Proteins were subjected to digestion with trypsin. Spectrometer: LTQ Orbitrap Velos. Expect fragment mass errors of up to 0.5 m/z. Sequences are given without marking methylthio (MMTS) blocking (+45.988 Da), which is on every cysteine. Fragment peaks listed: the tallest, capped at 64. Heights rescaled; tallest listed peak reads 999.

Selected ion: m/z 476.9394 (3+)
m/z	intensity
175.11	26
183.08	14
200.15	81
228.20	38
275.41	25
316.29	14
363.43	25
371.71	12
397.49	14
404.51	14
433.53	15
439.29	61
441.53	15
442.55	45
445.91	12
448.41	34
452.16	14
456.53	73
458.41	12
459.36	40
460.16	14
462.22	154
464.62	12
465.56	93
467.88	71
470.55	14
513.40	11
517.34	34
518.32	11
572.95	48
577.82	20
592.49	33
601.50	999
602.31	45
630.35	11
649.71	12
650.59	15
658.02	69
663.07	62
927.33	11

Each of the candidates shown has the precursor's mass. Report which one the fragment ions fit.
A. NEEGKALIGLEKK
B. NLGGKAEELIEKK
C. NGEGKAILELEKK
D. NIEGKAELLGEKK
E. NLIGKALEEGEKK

The answer is NLGGKAEELIEKK, option B.

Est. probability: 0.99
Matched peaks:
y2 275.41
y4 517.34
y9(3+) 363.43
y10(2+) 572.95
y11(2+) 601.50
y12(2+) 658.02
y12(3+) 439.29
b2 228.20
b11(2+) 577.82
y11-H2O(2+) 592.49
a2 200.15
y4 isotope 518.32